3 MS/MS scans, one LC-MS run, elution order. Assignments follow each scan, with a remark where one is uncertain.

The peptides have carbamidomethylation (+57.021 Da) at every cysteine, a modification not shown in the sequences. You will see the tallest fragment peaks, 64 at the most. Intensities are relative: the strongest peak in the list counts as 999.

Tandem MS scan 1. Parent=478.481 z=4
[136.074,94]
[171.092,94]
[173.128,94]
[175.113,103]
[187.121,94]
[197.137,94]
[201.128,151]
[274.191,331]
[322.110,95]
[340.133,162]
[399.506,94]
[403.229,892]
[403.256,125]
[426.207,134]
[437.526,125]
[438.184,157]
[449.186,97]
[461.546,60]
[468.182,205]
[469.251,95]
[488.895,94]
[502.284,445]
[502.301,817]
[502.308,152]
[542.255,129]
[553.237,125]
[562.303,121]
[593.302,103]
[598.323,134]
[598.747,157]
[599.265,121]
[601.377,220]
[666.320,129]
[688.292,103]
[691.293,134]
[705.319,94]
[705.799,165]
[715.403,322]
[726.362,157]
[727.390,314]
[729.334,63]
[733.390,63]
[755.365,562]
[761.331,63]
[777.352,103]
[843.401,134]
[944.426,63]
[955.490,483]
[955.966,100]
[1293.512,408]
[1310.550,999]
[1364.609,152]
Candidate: unidentified

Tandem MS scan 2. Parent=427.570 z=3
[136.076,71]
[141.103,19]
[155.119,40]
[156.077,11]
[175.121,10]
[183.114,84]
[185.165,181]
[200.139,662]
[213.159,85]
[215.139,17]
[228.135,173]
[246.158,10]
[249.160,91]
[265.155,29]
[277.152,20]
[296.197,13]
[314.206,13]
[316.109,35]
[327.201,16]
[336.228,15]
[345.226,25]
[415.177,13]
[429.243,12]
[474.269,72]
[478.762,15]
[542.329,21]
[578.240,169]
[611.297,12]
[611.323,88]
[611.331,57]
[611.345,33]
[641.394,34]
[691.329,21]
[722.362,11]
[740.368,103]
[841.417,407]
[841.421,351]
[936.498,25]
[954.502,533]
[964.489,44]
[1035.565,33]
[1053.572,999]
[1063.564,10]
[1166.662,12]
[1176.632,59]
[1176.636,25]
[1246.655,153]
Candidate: NIVITEHEVAR (99%)
Bond coverage: 10 of 10
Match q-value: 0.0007
Marked peaks:
[136.076,71] "unknown"
[141.103,19] "unknown"
[155.119,40] "unknown"
[156.077,11] "unknown"
[175.121,10] "y1"
[183.114,84] "unknown"
[185.165,181] "internal-IV-CO"
[200.139,662] "a2"
[213.159,85] "internal-IV"
[215.139,17] "internal-IT"
[228.135,173] "b2"
[246.158,10] "y2"
[249.160,91] "unknown"
[265.155,29] "unknown"
[277.152,20] "unknown"
[296.197,13] "internal-VIT-H2O"
[314.206,13] "internal-VIT"
[316.109,35] "unknown"
[327.201,16] "b3"
[336.228,15] "unknown"
[345.226,25] "y3"
[415.177,13] "unknown"
[429.243,12] "unknown"
[474.269,72] "y4"
[478.762,15] "unknown"
[542.329,21] "unknown"
[578.240,169] "unknown"
[611.297,12] "unknown"
[611.323,88] "y5"
[611.331,57] "unknown"
[611.345,33] "unknown"
[641.394,34] "unknown"
[691.329,21] "unknown"
[722.362,11] "y6-H2O"
[740.368,103] "y6"
[841.417,407] "y7"
[841.421,351] "unknown"
[936.498,25] "y8-H2O"
[954.502,533] "y8"
[964.489,44] "unknown"
[1035.565,33] "b9"
[1053.572,999] "y9"
[1063.564,10] "unknown"
[1166.662,12] "y10"
[1176.632,59] "unknown"
[1176.636,25] "unknown"
[1246.655,153] "unknown"

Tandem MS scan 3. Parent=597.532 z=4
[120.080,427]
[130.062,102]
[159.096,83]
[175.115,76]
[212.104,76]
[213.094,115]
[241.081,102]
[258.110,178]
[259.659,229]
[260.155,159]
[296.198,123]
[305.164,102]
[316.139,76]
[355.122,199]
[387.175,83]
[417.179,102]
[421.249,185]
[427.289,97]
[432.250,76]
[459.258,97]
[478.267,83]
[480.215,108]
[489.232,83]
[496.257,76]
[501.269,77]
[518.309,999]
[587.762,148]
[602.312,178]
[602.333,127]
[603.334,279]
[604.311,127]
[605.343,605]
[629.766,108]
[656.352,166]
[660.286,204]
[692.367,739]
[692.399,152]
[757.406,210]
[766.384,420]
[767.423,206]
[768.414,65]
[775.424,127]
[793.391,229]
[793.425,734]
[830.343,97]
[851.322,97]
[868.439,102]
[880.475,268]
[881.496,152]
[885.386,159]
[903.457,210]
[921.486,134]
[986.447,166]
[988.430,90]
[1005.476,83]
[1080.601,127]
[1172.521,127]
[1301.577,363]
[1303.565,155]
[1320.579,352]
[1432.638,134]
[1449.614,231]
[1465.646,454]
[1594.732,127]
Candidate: QENAVSHHTWEFQTSSPVFR (90%)
Bond coverage: 8 of 19
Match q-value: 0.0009
Marked peaks:
[120.080,427] "imm(F)"
[130.062,102] "unknown"
[159.096,83] "unknown"
[175.115,76] "unknown"
[212.104,76] "unknown"
[213.094,115] "unknown"
[241.081,102] "b2-NH3"
[258.110,178] "b2"
[259.659,229] "y4(2+)"
[260.155,159] "unknown"
[296.198,123] "unknown"
[305.164,102] "y2-NH3"
[316.139,76] "unknown"
[355.122,199] "b3-NH3"
[387.175,83] "unknown"
[417.179,102] "internal-TWE"
[421.249,185] "y3"
[427.289,97] "unknown"
[432.250,76] "unknown"
[459.258,97] "unknown"
[478.267,83] "unknown"
[480.215,108] "unknown"
[489.232,83] "unknown"
[496.257,76] "unknown"
[501.269,77] "unknown"
[518.309,999] "y4"
[587.762,148] "unknown"
[602.312,178] "unknown"
[602.333,127] "unknown"
[603.334,279] "unknown"
[604.311,127] "unknown"
[605.343,605] "y5"
[629.766,108] "unknown"
[656.352,166] "unknown"
[660.286,204] "b11(2+)"
[692.367,739] "y6"
[692.399,152] "unknown"
[757.406,210] "unknown"
[766.384,420] "unknown"
[767.423,206] "unknown"
[768.414,65] "unknown"
[775.424,127] "y7-H2O"
[793.391,229] "unknown"
[793.425,734] "y7"
[830.343,97] "unknown"
[851.322,97] "unknown"
[868.439,102] "unknown"
[880.475,268] "unknown"
[881.496,152] "unknown"
[885.386,159] "b8-H2O"
[903.457,210] "y8-H2O"
[921.486,134] "y8"
[986.447,166] "b9-H2O"
[988.430,90] "unknown"
[1005.476,83] "unknown"
[1080.601,127] "unknown"
[1172.521,127] "b10-H2O"
[1301.577,363] "b11-H2O"
[1303.565,155] "unknown"
[1320.579,352] "unknown"
[1432.638,134] "unknown"
[1449.614,231] "b12-NH3"
[1465.646,454] "unknown"
[1594.732,127] "b13"

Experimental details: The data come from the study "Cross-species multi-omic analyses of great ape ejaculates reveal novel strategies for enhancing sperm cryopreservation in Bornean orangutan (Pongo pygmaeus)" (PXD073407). The study covers Pan troglodytes and Pongo pygmaeus. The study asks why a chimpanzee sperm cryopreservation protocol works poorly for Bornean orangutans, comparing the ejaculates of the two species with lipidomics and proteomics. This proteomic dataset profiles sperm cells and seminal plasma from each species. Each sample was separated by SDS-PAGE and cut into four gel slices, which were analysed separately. The sample: material: seminal plasma. Proteins were digested with trypsin. Analysis was carried out on Orbitrap Fusion.